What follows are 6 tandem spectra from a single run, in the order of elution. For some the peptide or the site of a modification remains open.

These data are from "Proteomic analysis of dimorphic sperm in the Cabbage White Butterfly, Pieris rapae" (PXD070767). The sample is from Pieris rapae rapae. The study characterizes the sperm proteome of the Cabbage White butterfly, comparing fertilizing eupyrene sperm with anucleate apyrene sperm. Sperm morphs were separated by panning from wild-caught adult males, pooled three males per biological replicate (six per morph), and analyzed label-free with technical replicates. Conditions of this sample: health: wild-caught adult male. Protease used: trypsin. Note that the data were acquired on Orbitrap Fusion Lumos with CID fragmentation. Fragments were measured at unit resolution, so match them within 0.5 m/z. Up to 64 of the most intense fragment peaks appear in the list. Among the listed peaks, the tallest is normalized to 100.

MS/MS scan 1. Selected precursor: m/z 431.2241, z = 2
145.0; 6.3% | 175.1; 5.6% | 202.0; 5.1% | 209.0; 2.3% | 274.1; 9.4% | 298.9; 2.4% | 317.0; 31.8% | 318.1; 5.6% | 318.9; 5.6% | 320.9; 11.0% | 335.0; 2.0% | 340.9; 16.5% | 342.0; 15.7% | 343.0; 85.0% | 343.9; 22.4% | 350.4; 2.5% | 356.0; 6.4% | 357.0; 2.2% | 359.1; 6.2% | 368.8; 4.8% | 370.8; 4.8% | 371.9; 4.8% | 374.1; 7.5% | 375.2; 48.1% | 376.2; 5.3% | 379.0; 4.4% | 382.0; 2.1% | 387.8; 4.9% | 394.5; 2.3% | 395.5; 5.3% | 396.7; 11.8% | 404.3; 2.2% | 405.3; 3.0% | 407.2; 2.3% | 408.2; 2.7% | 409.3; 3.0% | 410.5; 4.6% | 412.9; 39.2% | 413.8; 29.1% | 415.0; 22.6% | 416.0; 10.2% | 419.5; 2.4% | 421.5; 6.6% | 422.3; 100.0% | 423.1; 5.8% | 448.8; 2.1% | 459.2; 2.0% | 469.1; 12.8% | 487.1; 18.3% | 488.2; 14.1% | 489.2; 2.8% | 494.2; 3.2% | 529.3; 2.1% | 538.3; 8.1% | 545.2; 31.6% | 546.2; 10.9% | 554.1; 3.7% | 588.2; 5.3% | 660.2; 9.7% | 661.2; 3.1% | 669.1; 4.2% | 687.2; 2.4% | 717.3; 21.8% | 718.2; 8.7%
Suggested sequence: SGGN(deam)GLTVR (confidence 99%)
Explained peaks:
145.0; 6.3% b2 | 175.1; 5.6% y1 | 202.0; 5.1% b3 | 209.0; 2.3% unknown | 274.1; 9.4% y2 | 298.9; 2.4% b4-H2O | 317.0; 31.8% b4 | 318.1; 5.6% unknown | 318.9; 5.6% unknown | 320.9; 11.0% unknown | 335.0; 2.0% unknown | 340.9; 16.5% unknown | 342.0; 15.7% unknown | 343.0; 85.0% unknown | 343.9; 22.4% unknown | 350.4; 2.5% unknown | 356.0; 6.4% b5-H2O | 357.0; 2.2% unknown | 359.1; 6.2% unknown | 368.8; 4.8% unknown | 370.8; 4.8% unknown | 371.9; 4.8% unknown | 374.1; 7.5% b5 | 375.2; 48.1% y3 | 376.2; 5.3% y3 iso1 | 379.0; 4.4% unknown | 382.0; 2.1% unknown | 387.8; 4.9% unknown | 394.5; 2.3% unknown | 395.5; 5.3% unknown | 396.7; 11.8% unknown | 404.3; 2.2% unknown | 405.3; 3.0% unknown | 407.2; 2.3% unknown | 408.2; 2.7% unknown | 409.3; 3.0% unknown | 410.5; 4.6% unknown | 412.9; 39.2% unknown | 413.8; 29.1% unknown | 415.0; 22.6% unknown | 416.0; 10.2% unknown | 419.5; 2.4% unknown | 421.5; 6.6% unknown | 422.3; 100.0% prec-H2O^2 | 423.1; 5.8% unknown | 448.8; 2.1% unknown | 459.2; 2.0% a6 | 469.1; 12.8% b6-H2O | 487.1; 18.3% b6 | 488.2; 14.1% y4 | 489.2; 2.8% y4 iso1 | 494.2; 3.2% unknown | 529.3; 2.1% unknown | 538.3; 8.1% unknown | 545.2; 31.6% y5 | 546.2; 10.9% y5 iso1 | 554.1; 3.7% unknown | 588.2; 5.3% b7 | 660.2; 9.7% y6 | 661.2; 3.1% y6 iso1 | 669.1; 4.2% unknown | 687.2; 2.4% b8 | 717.3; 21.8% y7 | 718.2; 8.7% y7 iso1

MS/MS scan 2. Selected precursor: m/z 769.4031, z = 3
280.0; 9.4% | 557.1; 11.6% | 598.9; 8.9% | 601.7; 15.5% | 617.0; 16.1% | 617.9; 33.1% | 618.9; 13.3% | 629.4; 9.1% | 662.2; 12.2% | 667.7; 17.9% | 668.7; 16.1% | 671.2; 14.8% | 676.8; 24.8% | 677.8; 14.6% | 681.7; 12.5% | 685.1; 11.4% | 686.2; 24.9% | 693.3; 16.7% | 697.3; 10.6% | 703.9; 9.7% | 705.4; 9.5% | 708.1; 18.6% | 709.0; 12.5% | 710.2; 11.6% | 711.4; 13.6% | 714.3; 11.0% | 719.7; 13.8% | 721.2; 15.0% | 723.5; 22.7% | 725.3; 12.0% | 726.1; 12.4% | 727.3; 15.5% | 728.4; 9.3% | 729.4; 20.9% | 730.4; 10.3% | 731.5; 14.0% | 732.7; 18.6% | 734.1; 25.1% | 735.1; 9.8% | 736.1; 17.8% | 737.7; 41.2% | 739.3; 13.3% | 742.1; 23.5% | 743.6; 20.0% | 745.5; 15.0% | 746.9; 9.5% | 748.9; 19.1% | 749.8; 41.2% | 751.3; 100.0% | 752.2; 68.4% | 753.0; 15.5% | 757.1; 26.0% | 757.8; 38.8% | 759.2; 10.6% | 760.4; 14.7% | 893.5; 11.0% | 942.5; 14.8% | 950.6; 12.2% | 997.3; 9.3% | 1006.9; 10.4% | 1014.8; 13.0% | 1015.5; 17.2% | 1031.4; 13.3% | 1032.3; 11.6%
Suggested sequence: LYENLEEKNEDSIIDKKPK as its M+1 isotope (confidence 65%)
Explained peaks:
280.0; 9.4% unknown | 557.1; 11.6% unknown | 598.9; 8.9% unknown | 601.7; 15.5% unknown | 617.0; 16.1% unknown | 617.9; 33.1% unknown | 618.9; 13.3% unknown | 629.4; 9.1% unknown | 662.2; 12.2% unknown | 667.7; 17.9% unknown | 668.7; 16.1% unknown | 671.2; 14.8% unknown | 676.8; 24.8% unknown | 677.8; 14.6% unknown | 681.7; 12.5% unknown | 685.1; 11.4% unknown | 686.2; 24.9% unknown | 693.3; 16.7% unknown | 697.3; 10.6% unknown | 703.9; 9.7% unknown | 705.4; 9.5% unknown | 708.1; 18.6% y12^2 | 709.0; 12.5% unknown | 710.2; 11.6% unknown | 711.4; 13.6% unknown | 714.3; 11.0% unknown | 719.7; 13.8% unknown | 721.2; 15.0% unknown | 723.5; 22.7% unknown | 725.3; 12.0% unknown | 726.1; 12.4% unknown | 727.3; 15.5% unknown | 728.4; 9.3% unknown | 729.4; 20.9% unknown | 730.4; 10.3% unknown | 731.5; 14.0% unknown | 732.7; 18.6% unknown | 734.1; 25.1% unknown | 735.1; 9.8% unknown | 736.1; 17.8% unknown | 737.7; 41.2% unknown | 739.3; 13.3% unknown | 742.1; 23.5% unknown | 743.6; 20.0% unknown | 745.5; 15.0% unknown | 746.9; 9.5% unknown | 748.9; 19.1% unknown | 749.8; 41.2% unknown | 751.3; 100.0% unknown | 752.2; 68.4% unknown | 753.0; 15.5% unknown | 757.1; 26.0% unknown | 757.8; 38.8% unknown | 759.2; 10.6% unknown | 760.4; 14.7% unknown | 893.5; 11.0% y15^2 | 942.5; 14.8% unknown | 950.6; 12.2% y16^2 | 997.3; 9.3% unknown | 1006.9; 10.4% unknown | 1014.8; 13.0% unknown | 1015.5; 17.2% unknown | 1031.4; 13.3% b17^2 | 1032.3; 11.6% unknown

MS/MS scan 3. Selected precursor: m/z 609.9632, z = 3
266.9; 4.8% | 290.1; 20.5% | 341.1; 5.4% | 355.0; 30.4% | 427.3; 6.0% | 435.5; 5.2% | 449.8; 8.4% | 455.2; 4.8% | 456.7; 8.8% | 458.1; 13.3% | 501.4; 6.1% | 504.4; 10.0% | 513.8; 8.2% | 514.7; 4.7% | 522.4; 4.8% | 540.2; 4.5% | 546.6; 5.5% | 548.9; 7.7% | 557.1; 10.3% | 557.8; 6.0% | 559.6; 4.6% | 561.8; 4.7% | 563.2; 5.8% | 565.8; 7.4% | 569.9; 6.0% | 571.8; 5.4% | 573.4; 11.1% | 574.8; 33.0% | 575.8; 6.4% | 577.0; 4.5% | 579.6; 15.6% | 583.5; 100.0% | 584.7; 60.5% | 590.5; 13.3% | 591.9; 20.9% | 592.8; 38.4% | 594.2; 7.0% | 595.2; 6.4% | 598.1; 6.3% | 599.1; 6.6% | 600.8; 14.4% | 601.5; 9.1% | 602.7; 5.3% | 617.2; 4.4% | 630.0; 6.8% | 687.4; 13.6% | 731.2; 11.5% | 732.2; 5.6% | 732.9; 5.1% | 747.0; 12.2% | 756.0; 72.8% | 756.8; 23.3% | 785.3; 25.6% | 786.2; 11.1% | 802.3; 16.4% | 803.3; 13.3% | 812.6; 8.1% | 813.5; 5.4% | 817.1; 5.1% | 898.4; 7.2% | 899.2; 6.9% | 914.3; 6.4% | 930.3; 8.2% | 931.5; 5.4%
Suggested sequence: (cam)-FIHDSQIQANFEHGK (confidence 65%)
Explained peaks:
266.9; 4.8% unknown | 290.1; 20.5% a2 | 341.1; 5.4% y3 | 355.0; 30.4% unknown | 427.3; 6.0% unknown | 435.5; 5.2% unknown | 449.8; 8.4% b7^2 | 455.2; 4.8% b3 | 456.7; 8.8% y8-H2O^2 | 458.1; 13.3% unknown | 501.4; 6.1% unknown | 504.4; 10.0% unknown | 513.8; 8.2% b8^2 | 514.7; 4.7% unknown | 522.4; 4.8% y9^2 | 540.2; 4.5% unknown | 546.6; 5.5% unknown | 548.9; 7.7% unknown | 557.1; 10.3% unknown | 557.8; 6.0% unknown | 559.6; 4.6% unknown | 561.8; 4.7% unknown | 563.2; 5.8% unknown | 565.8; 7.4% unknown | 569.9; 6.0% unknown | 571.8; 5.4% unknown | 573.4; 11.1% unknown | 574.8; 33.0% unknown | 575.8; 6.4% unknown | 577.0; 4.5% unknown | 579.6; 15.6% unknown | 583.5; 100.0% unknown | 584.7; 60.5% unknown | 590.5; 13.3% unknown | 591.9; 20.9% unknown | 592.8; 38.4% unknown | 594.2; 7.0% unknown | 595.2; 6.4% unknown | 598.1; 6.3% unknown | 599.1; 6.6% unknown | 600.8; 14.4% unknown | 601.5; 9.1% unknown | 602.7; 5.3% unknown | 617.2; 4.4% y5 | 630.0; 6.8% unknown | 687.4; 13.6% y12^2 | 731.2; 11.5% y6 | 732.2; 5.6% y6 iso1 | 732.9; 5.1% unknown | 747.0; 12.2% unknown | 756.0; 72.8% y13^2 | 756.8; 23.3% unknown | 785.3; 25.6% b6 | 786.2; 11.1% b6 iso1 | 802.3; 16.4% y7 | 803.3; 13.3% unknown | 812.6; 8.1% y14^2 or b13^2 | 813.5; 5.4% unknown | 817.1; 5.1% unknown | 898.4; 7.2% b7 | 899.2; 6.9% unknown | 914.3; 6.4% unknown | 930.3; 8.2% y8 | 931.5; 5.4% unknown

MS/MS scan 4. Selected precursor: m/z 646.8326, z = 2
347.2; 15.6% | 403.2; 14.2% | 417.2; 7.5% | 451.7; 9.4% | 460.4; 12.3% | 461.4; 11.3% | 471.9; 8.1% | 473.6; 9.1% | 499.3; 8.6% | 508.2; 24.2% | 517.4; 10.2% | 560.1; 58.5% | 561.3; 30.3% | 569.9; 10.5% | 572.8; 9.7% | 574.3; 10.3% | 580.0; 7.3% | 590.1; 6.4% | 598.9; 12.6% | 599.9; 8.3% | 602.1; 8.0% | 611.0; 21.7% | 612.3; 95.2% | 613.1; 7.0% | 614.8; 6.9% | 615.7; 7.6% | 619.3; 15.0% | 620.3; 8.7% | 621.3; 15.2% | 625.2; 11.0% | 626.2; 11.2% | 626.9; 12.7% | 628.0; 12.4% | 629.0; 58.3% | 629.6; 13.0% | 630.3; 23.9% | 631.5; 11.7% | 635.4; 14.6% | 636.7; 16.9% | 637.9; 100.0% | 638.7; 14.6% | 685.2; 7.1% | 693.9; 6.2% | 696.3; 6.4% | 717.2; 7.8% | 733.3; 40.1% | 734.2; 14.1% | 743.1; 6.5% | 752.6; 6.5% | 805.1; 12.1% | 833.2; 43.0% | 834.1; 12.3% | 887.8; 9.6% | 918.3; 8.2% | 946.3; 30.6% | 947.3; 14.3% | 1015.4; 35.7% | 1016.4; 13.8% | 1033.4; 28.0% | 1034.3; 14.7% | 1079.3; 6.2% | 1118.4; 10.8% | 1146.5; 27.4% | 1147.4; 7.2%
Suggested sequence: (cam)-RGSSDSWLSIK (confidence 55%)
Explained peaks:
347.2; 15.6% y3 | 403.2; 14.2% unknown | 417.2; 7.5% unknown | 451.7; 9.4% unknown | 460.4; 12.3% y4 | 461.4; 11.3% unknown | 471.9; 8.1% unknown | 473.6; 9.1% unknown | 499.3; 8.6% unknown | 508.2; 24.2% unknown | 517.4; 10.2% unknown | 560.1; 58.5% b5 | 561.3; 30.3% unknown | 569.9; 10.5% unknown | 572.8; 9.7% unknown | 574.3; 10.3% unknown | 580.0; 7.3% unknown | 590.1; 6.4% unknown | 598.9; 12.6% unknown | 599.9; 8.3% unknown | 602.1; 8.0% unknown | 611.0; 21.7% unknown | 612.3; 95.2% unknown | 613.1; 7.0% unknown | 614.8; 6.9% unknown | 615.7; 7.6% unknown | 619.3; 15.0% unknown | 620.3; 8.7% unknown | 621.3; 15.2% unknown | 625.2; 11.0% unknown | 626.2; 11.2% unknown | 626.9; 12.7% unknown | 628.0; 12.4% unknown | 629.0; 58.3% unknown | 629.6; 13.0% unknown | 630.3; 23.9% unknown | 631.5; 11.7% unknown | 635.4; 14.6% unknown | 636.7; 16.9% unknown | 637.9; 100.0% prec-H2O^2 | 638.7; 14.6% unknown | 685.2; 7.1% unknown | 693.9; 6.2% unknown | 696.3; 6.4% unknown | 717.2; 7.8% unknown | 733.3; 40.1% y6 | 734.2; 14.1% y6 iso1 | 743.1; 6.5% unknown | 752.6; 6.5% unknown | 805.1; 12.1% unknown | 833.2; 43.0% b7 | 834.1; 12.3% b7 iso1 | 887.8; 9.6% unknown | 918.3; 8.2% unknown | 946.3; 30.6% b8 | 947.3; 14.3% b8 iso1 | 1015.4; 35.7% b9-H2O | 1016.4; 13.8% b9-H2O iso1 | 1033.4; 28.0% b9 | 1034.3; 14.7% b9 iso1 | 1079.3; 6.2% y10 | 1118.4; 10.8% unknown | 1146.5; 27.4% b10 | 1147.4; 7.2% b10 iso1

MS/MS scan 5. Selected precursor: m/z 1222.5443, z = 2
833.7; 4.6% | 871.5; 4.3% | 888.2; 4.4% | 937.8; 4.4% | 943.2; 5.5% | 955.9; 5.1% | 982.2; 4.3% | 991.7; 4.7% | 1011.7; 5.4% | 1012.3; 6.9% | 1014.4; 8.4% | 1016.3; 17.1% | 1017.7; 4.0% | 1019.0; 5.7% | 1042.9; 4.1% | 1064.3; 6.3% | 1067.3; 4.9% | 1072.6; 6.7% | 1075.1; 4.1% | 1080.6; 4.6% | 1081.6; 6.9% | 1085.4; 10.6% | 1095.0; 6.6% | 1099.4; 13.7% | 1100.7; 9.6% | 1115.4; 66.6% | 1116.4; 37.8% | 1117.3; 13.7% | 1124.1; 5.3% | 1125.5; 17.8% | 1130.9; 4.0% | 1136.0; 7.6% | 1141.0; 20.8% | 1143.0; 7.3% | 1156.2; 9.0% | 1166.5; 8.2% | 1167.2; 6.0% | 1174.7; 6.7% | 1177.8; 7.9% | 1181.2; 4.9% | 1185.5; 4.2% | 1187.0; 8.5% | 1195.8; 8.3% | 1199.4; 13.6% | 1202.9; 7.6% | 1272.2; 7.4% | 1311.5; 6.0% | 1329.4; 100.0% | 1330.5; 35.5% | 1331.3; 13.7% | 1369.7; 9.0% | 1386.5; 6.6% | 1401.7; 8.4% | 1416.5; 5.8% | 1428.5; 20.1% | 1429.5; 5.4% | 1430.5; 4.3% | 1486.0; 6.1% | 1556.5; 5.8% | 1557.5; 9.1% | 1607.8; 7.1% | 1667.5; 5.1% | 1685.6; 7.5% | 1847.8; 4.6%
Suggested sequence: (cam)-IGEQFQQQVPFTC(cam)SDC(cam)SVEK (confidence 35%)
Explained peaks:
833.7; 4.6% unknown | 871.5; 4.3% unknown | 888.2; 4.4% b7 | 937.8; 4.4% unknown | 943.2; 5.5% unknown | 955.9; 5.1% unknown | 982.2; 4.3% unknown | 991.7; 4.7% unknown | 1011.7; 5.4% unknown | 1012.3; 6.9% unknown | 1014.4; 8.4% unknown | 1016.3; 17.1% b8 | 1017.7; 4.0% unknown | 1019.0; 5.7% unknown | 1042.9; 4.1% unknown | 1064.3; 6.3% unknown | 1067.3; 4.9% y9-H2O | 1072.6; 6.7% unknown | 1075.1; 4.1% unknown | 1080.6; 4.6% unknown | 1081.6; 6.9% unknown | 1085.4; 10.6% y9 | 1095.0; 6.6% unknown | 1099.4; 13.7% unknown | 1100.7; 9.6% unknown | 1115.4; 66.6% b9 | 1116.4; 37.8% b9 iso1 | 1117.3; 13.7% unknown | 1124.1; 5.3% unknown | 1125.5; 17.8% unknown | 1130.9; 4.0% unknown | 1136.0; 7.6% unknown | 1141.0; 20.8% unknown | 1143.0; 7.3% unknown | 1156.2; 9.0% unknown | 1166.5; 8.2% unknown | 1167.2; 6.0% unknown | 1174.7; 6.7% unknown | 1177.8; 7.9% unknown | 1181.2; 4.9% unknown | 1185.5; 4.2% unknown | 1187.0; 8.5% unknown | 1195.8; 8.3% unknown | 1199.4; 13.6% unknown | 1202.9; 7.6% unknown | 1272.2; 7.4% unknown | 1311.5; 6.0% y11-H2O | 1329.4; 100.0% y11 | 1330.5; 35.5% y11 iso1 | 1331.3; 13.7% unknown | 1369.7; 9.0% unknown | 1386.5; 6.6% unknown | 1401.7; 8.4% unknown | 1416.5; 5.8% unknown | 1428.5; 20.1% y12 | 1429.5; 5.4% y12 iso1 | 1430.5; 4.3% unknown | 1486.0; 6.1% unknown | 1556.5; 5.8% y13 | 1557.5; 9.1% unknown | 1607.8; 7.1% unknown | 1667.5; 5.1% unknown | 1685.6; 7.5% unknown | 1847.8; 4.6% unknown

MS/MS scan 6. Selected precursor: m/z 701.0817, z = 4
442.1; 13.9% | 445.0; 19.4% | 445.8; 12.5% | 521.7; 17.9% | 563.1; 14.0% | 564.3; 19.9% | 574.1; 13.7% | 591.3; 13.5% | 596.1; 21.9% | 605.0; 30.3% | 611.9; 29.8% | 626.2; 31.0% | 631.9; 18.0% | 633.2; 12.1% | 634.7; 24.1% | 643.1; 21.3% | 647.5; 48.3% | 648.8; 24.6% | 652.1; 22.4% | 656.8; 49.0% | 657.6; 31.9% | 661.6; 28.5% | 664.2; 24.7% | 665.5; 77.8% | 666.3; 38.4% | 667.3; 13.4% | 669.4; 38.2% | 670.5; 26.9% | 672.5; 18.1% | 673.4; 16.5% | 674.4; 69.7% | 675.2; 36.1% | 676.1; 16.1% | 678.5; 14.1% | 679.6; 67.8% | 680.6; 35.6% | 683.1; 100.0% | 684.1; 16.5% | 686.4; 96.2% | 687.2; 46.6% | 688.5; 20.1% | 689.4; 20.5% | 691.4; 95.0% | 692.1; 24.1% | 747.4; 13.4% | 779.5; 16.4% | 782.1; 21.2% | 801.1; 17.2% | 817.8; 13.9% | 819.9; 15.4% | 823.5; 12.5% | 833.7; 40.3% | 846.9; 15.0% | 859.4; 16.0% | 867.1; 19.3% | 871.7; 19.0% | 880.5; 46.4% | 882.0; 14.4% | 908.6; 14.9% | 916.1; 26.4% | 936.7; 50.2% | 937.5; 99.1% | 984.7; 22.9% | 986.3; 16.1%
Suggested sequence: DWVGHGVNGMANYKDDAHFPFPAVR as its M+1 isotope (confidence 60%)
Explained peaks:
442.1; 13.9% y4 | 445.0; 19.4% unknown | 445.8; 12.5% unknown | 521.7; 17.9% unknown | 563.1; 14.0% unknown | 564.3; 19.9% unknown | 574.1; 13.7% unknown | 591.3; 13.5% unknown | 596.1; 21.9% unknown | 605.0; 30.3% unknown | 611.9; 29.8% unknown | 626.2; 31.0% unknown | 631.9; 18.0% unknown | 633.2; 12.1% unknown | 634.7; 24.1% unknown | 643.1; 21.3% unknown | 647.5; 48.3% unknown | 648.8; 24.6% unknown | 652.1; 22.4% unknown | 656.8; 49.0% b18^3 | 657.6; 31.9% unknown | 661.6; 28.5% unknown | 664.2; 24.7% unknown | 665.5; 77.8% unknown | 666.3; 38.4% unknown | 667.3; 13.4% unknown | 669.4; 38.2% unknown | 670.5; 26.9% unknown | 672.5; 18.1% unknown | 673.4; 16.5% unknown | 674.4; 69.7% unknown | 675.2; 36.1% unknown | 676.1; 16.1% unknown | 678.5; 14.1% unknown | 679.6; 67.8% unknown | 680.6; 35.6% unknown | 683.1; 100.0% unknown | 684.1; 16.5% unknown | 686.4; 96.2% y6 | 687.2; 46.6% y6 iso1 | 688.5; 20.1% unknown | 689.4; 20.5% unknown | 691.4; 95.0% unknown | 692.1; 24.1% unknown | 747.4; 13.4% unknown | 779.5; 16.4% unknown | 782.1; 21.2% y13^2 or y21^3 | 801.1; 17.2% unknown | 817.8; 13.9% unknown | 819.9; 15.4% unknown | 823.5; 12.5% unknown | 833.7; 40.3% y7 or y23^3 | 846.9; 15.0% unknown | 859.4; 16.0% unknown | 867.1; 19.3% unknown | 871.7; 19.0% unknown | 880.5; 46.4% b16^2 | 882.0; 14.4% unknown | 908.6; 14.9% unknown | 916.1; 26.4% b17^2 | 936.7; 50.2% unknown | 937.5; 99.1% unknown | 984.7; 22.9% b18^2 | 986.3; 16.1% unknown